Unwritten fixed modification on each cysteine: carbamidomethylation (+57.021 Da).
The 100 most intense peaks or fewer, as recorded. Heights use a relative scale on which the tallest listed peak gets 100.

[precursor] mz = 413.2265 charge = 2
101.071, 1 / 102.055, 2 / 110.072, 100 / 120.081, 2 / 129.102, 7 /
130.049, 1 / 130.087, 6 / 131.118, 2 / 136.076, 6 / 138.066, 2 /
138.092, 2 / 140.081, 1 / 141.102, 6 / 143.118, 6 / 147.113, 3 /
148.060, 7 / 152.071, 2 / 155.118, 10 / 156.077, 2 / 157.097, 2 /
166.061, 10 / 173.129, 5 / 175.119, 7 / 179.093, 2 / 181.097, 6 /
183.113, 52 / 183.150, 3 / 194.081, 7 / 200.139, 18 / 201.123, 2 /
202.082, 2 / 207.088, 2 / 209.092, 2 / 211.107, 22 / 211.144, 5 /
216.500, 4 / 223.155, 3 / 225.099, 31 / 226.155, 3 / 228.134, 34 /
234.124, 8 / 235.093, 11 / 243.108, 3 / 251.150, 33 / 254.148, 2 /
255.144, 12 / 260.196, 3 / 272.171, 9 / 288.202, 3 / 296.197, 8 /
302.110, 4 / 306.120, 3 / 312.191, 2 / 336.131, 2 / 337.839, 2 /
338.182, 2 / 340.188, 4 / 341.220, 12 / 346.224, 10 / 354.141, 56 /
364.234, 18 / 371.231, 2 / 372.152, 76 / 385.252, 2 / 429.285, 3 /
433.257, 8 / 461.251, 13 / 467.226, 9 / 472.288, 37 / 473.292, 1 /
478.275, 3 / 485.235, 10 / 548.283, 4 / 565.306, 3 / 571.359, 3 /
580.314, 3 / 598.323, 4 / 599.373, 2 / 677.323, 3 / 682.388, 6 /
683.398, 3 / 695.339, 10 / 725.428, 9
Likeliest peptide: LNLIHSE, 50%; or INILHSE, 50%
These differ only by I and L, which have the same mass.
Neutral mass: 824.438 Da
Ions assigned for the first candidate: imm. H = 110.072 | y(3)+ = 372.152 | y(3)-H2O+ = 354.141 | b(2)+ = 228.134 | int(IH) = 251.150 | int(HS) = 225.099 | b(2)-NH3+ = 211.107 | a(2)+ = 200.139 | int(LIH) = 364.234 | b(3)+ = 341.220 | y(2)+ = 235.093 | y(6)-NH3+ = 695.339 | y(4)+ = 485.235 | y(4)-H2O+ = 467.226 | y(1)+ = 148.060 | y(5)+ = 598.323 | int(NLIH) = 478.275 | int(IH-CO) = 223.155 | y(5)-H2O+ = 580.314 | int(IHS) = 338.182 | imm. E = 102.055 | int(HS-H2O) = 207.088 | y(1)-H2O+ = 130.049

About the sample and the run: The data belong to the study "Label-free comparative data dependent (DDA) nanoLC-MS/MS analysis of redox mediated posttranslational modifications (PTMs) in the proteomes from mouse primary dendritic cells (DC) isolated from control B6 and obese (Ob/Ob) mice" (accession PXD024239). The sample was prepared from Mus musculus. The protease here was trypsin. Recorded on Q Exactive HF.